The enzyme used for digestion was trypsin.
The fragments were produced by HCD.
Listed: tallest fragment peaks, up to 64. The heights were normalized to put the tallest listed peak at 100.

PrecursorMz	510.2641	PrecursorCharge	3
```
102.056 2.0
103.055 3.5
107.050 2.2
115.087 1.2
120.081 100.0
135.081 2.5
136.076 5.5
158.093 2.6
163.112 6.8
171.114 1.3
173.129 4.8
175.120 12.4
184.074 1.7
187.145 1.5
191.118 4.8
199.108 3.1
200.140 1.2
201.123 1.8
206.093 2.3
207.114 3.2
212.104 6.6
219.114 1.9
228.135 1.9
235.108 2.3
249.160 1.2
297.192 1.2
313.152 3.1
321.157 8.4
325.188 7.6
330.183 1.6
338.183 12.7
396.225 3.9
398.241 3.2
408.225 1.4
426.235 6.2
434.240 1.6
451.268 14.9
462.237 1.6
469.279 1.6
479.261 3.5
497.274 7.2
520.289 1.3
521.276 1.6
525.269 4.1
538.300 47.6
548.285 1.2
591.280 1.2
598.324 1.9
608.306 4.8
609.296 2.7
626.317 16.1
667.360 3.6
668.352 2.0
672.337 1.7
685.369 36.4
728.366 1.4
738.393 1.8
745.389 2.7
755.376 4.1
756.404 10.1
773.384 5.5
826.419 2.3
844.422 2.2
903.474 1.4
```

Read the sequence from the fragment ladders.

Charge 3+ and m/z 510.2641 put the neutral mass of the precursor at 1527.770 Da.

y ladder (C-terminus first), start = water + proton (19.018):
y1 175.120: +156.102 = R
y2 338.183: +163.063 = Y
y3 451.268: +113.085 = L/I
y4 538.300: +87.032 = S
y5 685.369: +147.069 = F
y6 756.404: +71.035 = A
y7 903.474: +147.070 = F
From the last y ion to the intact peptide (MH+): 625.30 = an unread stretch

We read the b series from the N-terminus, starting from a proton (1.007):
b2 199.108: +198.101 = a gap, perhaps P + T
b3 313.152: +114.044 = N
b4 426.235: +113.083 = L/I
b5 497.274: +71.039 = A
b6 626.317: +129.043 = E
b7 773.384: +147.067 = F
b8 844.422: +71.038 = A

Putting the steps together: {198.101}NLAEFAFSLYR. This is not a full sequence. Read L as L or I.

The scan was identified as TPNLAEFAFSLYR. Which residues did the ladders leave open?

- TP: calculated 198.100, observed 198.101
Calculated mass 1527.772 Da; observed 1527.770 Da.

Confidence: very high
Annotation:
- y1, 175.12
- y2, 338.18
- y3, 451.27
- y4, 538.30
- y5, 685.37
- y6, 756.40
- y7, 903.47
- b2, 199.11
- b3, 313.15
- b4, 426.24
- b5, 497.27
- b6, 626.32
- b7, 773.38
- b8, 844.42
- y1-NH3, 158.09
- y2-NH3, 321.16
- y3-NH3, 434.24
- y4-H2O, 520.29
- y4-NH3, 521.28
- y5-H2O, 667.36
- y6-H2O, 738.39
- b4-H2O, 408.23
- b5-H2O, 479.26
- b6-H2O, 608.31
- b6-NH3, 609.30
- b7-H2O, 755.38
- b8-H2O, 826.42
- a2, 171.11
- a4, 398.24
- a5, 469.28
- a6, 598.32
- a7, 745.39
- int(SL-CO), 173.13
- int(FA-CO), 191.12
- int(NL-CO), 200.14
- int(SL), 201.12
- int(FS-CO), 207.11
- int(PN), 212.10
- int(FA), 219.11
- int(NL), 228.14
- int(FS), 235.11
- int(PNL), 325.19
- int(PNLA), 396.23
- int(PNLAE), 525.27
- int(PNLAEF), 672.34
- immonium E, 102.06
- immonium F, 120.08
- immonium Y, 136.08